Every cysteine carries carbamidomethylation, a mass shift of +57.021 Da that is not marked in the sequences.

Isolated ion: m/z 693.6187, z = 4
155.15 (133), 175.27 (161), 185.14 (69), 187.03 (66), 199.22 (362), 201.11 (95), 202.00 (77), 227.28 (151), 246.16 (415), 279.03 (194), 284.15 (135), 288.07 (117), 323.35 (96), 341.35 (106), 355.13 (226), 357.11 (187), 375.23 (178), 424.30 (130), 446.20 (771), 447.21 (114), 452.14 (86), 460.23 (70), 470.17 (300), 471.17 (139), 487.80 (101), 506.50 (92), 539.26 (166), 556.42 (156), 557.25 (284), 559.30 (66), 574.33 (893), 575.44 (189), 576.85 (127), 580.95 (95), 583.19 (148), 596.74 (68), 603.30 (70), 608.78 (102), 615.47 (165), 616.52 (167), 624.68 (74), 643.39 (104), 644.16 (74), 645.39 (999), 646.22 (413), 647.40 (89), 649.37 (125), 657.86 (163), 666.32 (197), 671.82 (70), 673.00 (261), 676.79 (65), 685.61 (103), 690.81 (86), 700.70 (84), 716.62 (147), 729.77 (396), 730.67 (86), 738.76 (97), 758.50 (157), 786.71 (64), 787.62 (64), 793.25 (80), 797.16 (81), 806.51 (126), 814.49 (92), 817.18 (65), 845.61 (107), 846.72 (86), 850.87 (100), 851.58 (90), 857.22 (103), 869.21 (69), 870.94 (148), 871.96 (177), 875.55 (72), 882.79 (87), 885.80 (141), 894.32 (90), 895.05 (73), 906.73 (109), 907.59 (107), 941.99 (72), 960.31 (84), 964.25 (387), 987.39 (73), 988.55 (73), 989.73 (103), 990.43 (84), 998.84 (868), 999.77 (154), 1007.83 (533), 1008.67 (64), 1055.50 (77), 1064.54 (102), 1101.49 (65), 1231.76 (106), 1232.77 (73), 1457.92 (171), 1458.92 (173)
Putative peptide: LLQDLFGAHVHLLPGEADSLAQAEAR
Chance of being right: 99%
Error: +2.0 ppm
Backbone bonds with an ion: 16 of 25
Source protein: Pyridoxal-5'-phosphate-dependent protein beta subunit (Mchl_2636, B7L2J1)
Neutral mass: 2770.446 Da
Order taken from the database: L5-H11, P14-E16
Ions assigned: y1 175.27 | y2 246.16 | y3 375.23 | y4 446.20 | y5 574.33 | y6 645.39 | y6++ 323.35 | y7 758.50 | y8 845.61 | y13++ 657.86 | b2 227.28 | b3 355.13 | b4 470.17 | b11 1231.76 | b11++ 616.52 | b12++ 673.00 | b13 1457.92 | b13++ 729.77 | b16++ 870.94 | b17++ 906.73 | b18++ 964.25 | b19++ 1007.83 | b20++ 1064.54 | y5-NH3 557.25 | a2 199.22 | b15++ or y23+++ 806.51 | y4 isotope 447.21 | y5 isotope 575.44 | y6 isotope 646.22 | b11 isotope 1232.77 | b13 isotope 1458.92

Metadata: Sample species: Methylorubrum extorquens PA1. Experimental condition: strain: PA1; material: bacterial cells. Cleaved with trypsin. Acquisition: HCD on Orbitrap Fusion. The fragment scans are low resolution (about ±0.5 m/z).